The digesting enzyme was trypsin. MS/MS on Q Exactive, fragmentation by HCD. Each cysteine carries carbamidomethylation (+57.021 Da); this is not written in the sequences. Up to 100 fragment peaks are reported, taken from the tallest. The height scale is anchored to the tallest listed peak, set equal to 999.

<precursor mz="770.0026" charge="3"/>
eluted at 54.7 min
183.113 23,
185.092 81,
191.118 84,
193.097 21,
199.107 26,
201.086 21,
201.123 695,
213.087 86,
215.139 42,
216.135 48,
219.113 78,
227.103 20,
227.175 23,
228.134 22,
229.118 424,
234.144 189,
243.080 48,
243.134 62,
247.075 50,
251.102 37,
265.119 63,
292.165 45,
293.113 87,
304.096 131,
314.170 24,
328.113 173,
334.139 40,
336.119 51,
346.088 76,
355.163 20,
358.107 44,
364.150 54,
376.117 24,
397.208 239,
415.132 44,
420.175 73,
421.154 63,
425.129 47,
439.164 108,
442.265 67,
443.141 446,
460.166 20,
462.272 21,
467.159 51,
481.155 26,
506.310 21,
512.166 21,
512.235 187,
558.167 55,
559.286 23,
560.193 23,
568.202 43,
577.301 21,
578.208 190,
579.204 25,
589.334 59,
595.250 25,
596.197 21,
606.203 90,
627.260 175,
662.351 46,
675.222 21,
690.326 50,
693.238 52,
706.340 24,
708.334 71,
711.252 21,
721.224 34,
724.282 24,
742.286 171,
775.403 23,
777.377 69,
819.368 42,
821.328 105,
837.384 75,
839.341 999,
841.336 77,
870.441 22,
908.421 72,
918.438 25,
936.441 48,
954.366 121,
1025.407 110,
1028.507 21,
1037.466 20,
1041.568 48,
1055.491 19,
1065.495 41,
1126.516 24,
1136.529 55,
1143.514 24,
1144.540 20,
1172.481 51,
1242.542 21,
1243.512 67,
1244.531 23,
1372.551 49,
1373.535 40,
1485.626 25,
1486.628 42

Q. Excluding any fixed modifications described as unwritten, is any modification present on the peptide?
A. No, nothing to report.

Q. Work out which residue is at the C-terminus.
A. Lysine, K.

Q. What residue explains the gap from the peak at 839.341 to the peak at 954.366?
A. The two peaks differ by 115.025; this matches aspartate (D), residue mass 115.027.

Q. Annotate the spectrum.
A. 234.144 -> y2, 397.208 -> y3, 199.107 -> y3²⁺, 512.235 -> y4, 627.260 -> y5, 742.286 -> y6, 839.341 -> y7, 420.175 -> y7²⁺, 954.366 -> y8, 1025.407 -> y9, 1172.481 -> y10, 1243.512 -> y11, 1372.551 -> y12, 1485.626 -> y13, 229.118 -> b2, 936.441 -> b8, 1065.495 -> b9, 1136.529 -> b10, 216.135 -> y2-H2O, 724.282 -> y6-H2O, 821.328 -> y7-H2O, 918.438 -> b8-H2O, 201.123 -> a2, 185.092 -> internal-DP-CO, 191.118 -> internal-AF-CO, 201.086 -> internal-EA, 213.087 -> internal-DP, 215.139 -> internal-LE-CO, 219.113 -> internal-AF, 243.134 -> internal-LE, 247.075 -> internal-MD, 251.102 -> internal-YS, 292.165 -> internal-YK, 304.096 -> internal-MDG, 314.170 -> internal-LEA, 328.113 -> internal-DPD, 334.139 -> internal-FAD, 336.119 -> internal-DGY, 346.088 -> internal-DDD, 358.107 -> internal-EMD-H2O, 376.117 -> internal-EMD, 442.265 -> internal-KLEA, 443.141 -> internal-DPDD, 462.272 -> internal-GYKL, 467.159 -> internal-MDGY, 481.155 -> internal-DDYS, 606.203 -> internal-PDDDY, 693.238 -> internal-PDDDYS, 1486.628 -> y13 iso1

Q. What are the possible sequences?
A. VEMDGYKLEAFADPDDDYSK (99%)

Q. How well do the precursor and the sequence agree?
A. Calculation gives m/z 770.0036, hence an error of -1.3 ppm.

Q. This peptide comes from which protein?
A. Cytochrome c oxidase subunit V (LMXM_26_1710, E9AYF0), residues 110 to 129.